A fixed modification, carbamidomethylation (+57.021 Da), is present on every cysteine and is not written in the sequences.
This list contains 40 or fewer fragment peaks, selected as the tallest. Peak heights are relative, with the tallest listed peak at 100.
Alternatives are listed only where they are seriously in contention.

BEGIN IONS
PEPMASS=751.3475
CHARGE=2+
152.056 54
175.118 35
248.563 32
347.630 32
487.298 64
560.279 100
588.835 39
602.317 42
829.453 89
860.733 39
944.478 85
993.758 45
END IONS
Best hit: EDANQDNLDQALR (strong)
Chemical formula: C59H96N20O26; Calculated monoisotopic mass: 1500.6805 Da; Precursor error: -0.0 ppm; Protein match: AO13 ankyrin (unc-44, Q17343); Taxon: Caenorhabditis elegans; Neutral mass: 1500.680 Da
Fragment matches: {"175.118": "y1", "487.298": "y4", "602.317": "y5", "829.453": "y7", "944.478": "y8"}

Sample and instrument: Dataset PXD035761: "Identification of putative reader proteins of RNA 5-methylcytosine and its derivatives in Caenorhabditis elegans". Taxonomy: Caenorhabditis elegans. Sample details: material: whole worm lysate, RNA bait pulldown; time: gravid adult; medium: NGM plates with E. coli HB101. Digested with trypsin. The mass spectrometer used for acquisition was Q Exactive. The peak lists were processed by MaxQuant, which moves fragments of known charge to their 1+ m/z.